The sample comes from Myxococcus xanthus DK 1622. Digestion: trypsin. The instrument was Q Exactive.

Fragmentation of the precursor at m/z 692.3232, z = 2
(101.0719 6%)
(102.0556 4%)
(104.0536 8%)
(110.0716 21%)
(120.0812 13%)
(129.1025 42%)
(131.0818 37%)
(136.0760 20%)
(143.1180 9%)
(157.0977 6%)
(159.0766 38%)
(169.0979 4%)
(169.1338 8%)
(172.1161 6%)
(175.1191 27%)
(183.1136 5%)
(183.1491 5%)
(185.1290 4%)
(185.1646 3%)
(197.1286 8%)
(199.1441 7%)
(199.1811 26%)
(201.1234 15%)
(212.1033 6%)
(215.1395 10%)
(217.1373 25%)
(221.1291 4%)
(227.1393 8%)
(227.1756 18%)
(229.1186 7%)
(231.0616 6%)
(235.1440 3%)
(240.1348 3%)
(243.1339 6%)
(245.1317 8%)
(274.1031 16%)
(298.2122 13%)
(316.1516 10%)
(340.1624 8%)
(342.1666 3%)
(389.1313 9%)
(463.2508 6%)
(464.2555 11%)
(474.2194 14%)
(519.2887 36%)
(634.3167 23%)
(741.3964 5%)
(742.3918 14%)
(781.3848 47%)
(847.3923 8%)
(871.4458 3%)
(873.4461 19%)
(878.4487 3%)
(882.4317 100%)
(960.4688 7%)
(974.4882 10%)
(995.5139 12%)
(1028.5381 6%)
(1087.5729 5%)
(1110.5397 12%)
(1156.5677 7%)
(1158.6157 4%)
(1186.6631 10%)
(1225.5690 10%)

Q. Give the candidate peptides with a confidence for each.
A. SADN(deam)LTFDGSSIR
Confidence: almost certain

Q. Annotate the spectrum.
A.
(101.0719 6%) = none
(102.0556 4%) = none
(104.0536 8%) = none
(110.0716 21%) = none
(120.0812 13%) = imm F
(129.1025 42%) = none
(131.0818 37%) = a2
(136.0760 20%) = none
(143.1180 9%) = none
(157.0977 6%) = none
(159.0766 38%) = b2
(169.0979 4%) = none
(169.1338 8%) = none
(172.1161 6%) = none
(175.1191 27%) = y1
(183.1136 5%) = internal-SI-H2O
(183.1491 5%) = none
(185.1290 4%) = none
(185.1646 3%) = none
(197.1286 8%) = internal-LT-H2O
(199.1441 7%) = none
(199.1811 26%) = none
(201.1234 15%) = internal-SI
(212.1033 6%) = none
(215.1395 10%) = internal-LT
(217.1373 25%) = none
(221.1291 4%) = none
(227.1393 8%) = none
(227.1756 18%) = none
(229.1186 7%) = internal-N(deam)L
(231.0616 6%) = internal-DN(deam)
(235.1440 3%) = none
(240.1348 3%) = none
(243.1339 6%) = none
(245.1317 8%) = none
(274.1031 16%) = b3
(298.2122 13%) = none
(316.1516 10%) = none
(340.1624 8%) = none
(342.1666 3%) = none
(389.1313 9%) = b4
(463.2508 6%) = none
(464.2555 11%) = none
(474.2194 14%) = none
(519.2887 36%) = y5
(634.3167 23%) = y6
(741.3964 5%) = none
(742.3918 14%) = none
(781.3848 47%) = y7
(847.3923 8%) = none
(871.4458 3%) = none
(873.4461 19%) = none
(878.4487 3%) = none
(882.4317 100%) = y8
(960.4688 7%) = none
(974.4882 10%) = none
(995.5139 12%) = y9
(1028.5381 6%) = none
(1087.5729 5%) = none
(1110.5397 12%) = y10
(1156.5677 7%) = none
(1158.6157 4%) = none
(1186.6631 10%) = none
(1225.5690 10%) = y11

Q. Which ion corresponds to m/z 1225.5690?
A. The signal at m/z 1225.5690 corresponds to y11, namely the last 11 residues (DNLTFDGSSIR), charge 1+.

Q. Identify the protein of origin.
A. Glutamine synthetase (glnA, Q1DDV0), residues 78 to 90.